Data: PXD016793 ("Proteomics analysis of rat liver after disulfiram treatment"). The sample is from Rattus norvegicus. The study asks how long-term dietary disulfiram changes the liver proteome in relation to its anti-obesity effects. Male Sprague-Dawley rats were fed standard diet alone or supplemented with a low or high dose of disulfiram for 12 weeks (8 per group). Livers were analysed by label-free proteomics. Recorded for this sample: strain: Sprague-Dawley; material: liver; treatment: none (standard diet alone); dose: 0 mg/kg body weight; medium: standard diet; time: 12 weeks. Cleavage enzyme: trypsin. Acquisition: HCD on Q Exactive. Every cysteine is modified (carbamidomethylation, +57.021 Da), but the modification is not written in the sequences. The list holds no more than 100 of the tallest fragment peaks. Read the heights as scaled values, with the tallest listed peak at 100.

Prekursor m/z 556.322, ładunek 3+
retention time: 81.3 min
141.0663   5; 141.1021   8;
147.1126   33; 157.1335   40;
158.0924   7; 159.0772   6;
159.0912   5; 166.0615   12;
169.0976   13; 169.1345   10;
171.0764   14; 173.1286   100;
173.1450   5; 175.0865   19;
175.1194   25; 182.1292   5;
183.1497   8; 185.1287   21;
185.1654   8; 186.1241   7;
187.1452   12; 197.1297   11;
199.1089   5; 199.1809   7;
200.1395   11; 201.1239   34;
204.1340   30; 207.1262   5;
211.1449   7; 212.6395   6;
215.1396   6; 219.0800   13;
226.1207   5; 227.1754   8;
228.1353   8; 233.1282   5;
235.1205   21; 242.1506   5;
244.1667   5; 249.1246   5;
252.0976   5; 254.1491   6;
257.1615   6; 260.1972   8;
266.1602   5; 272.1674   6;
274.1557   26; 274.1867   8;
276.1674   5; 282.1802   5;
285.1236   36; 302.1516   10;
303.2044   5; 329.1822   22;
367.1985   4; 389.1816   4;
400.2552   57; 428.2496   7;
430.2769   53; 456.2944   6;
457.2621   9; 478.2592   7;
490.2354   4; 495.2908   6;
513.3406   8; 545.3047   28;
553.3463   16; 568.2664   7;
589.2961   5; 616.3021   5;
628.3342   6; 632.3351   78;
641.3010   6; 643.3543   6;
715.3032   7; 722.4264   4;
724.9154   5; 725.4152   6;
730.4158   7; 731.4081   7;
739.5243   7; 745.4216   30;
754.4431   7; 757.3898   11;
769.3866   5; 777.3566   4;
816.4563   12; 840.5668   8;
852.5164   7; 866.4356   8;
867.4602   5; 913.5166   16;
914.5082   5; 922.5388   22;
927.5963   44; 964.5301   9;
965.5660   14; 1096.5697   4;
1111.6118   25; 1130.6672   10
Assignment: SLQVKPTPALSDGVVR [high, 99%]
Modifications: none
Calculated monoisotopic mass: 1665.9414 Da
Intensity explained: 43%
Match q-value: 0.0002
Protein match: G-rich sequence factor 1 (Grsf1, A0A8I6G4I5)
Location: 383-398
Taxon: Rattus norvegicus
Neutral mass: 1665.944 Da
Order not shown by the fragments: S1-L2, P6-T7, G13-V14
Fragment ions:
y(1)	175.1194
y(2)	274.1867
y(4)	430.2769
y(5)	545.3047
y(6)	632.3351
y(7)	745.4216
y(8)	816.4563
y(9)	913.5166
y(9)^2	457.2621
y(11)	1111.6118
b(2)	201.1239
b(3)	329.1822
b(4)	428.2496
b(7)	754.4431
b(9)	922.5388
y(1)-NH3	158.0924
y(2)-NH3	257.1615
y(4)-NH3^2	207.1262
y(14)-H2O^2	724.9154
y(14)-NH3^2	725.4152
a(2)	173.1286
a(4)	400.2552
internal PAL	282.1802
internal PTPA	367.1985